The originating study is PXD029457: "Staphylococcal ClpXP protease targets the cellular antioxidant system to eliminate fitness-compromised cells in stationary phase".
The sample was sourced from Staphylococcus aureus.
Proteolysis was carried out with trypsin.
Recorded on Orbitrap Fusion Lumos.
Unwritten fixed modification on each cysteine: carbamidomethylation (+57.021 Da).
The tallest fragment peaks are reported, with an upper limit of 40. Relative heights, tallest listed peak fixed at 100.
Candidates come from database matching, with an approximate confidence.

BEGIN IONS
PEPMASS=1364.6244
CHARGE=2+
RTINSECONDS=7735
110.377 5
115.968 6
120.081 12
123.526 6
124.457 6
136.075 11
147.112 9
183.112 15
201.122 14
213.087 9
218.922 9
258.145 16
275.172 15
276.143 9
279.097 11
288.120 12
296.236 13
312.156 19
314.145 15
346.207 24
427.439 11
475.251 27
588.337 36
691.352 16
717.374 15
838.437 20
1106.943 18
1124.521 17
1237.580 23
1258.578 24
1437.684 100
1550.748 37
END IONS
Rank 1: LSEADFDDDGLISIEDFEEIEAQK
Conf.: 0.90
Matched intensity: 64% | Order taken from the database: L1-S2, E3-L11, S13-I14, E15-E18
Fragment matches: 120.081 is Imm-F | 147.112 is y1 | 183.112 is b2-H2O | 201.122 is b2 | 258.145 is y2-NH3 | 275.172 is y2 | 288.120 is int. SEA | 312.156 is b3-H2O | 346.207 is y3 | 475.251 is y4 | 588.337 is y5 | 717.374 is y6 | 1237.580 is y10 | 1437.684 is y12 | 1550.748 is y13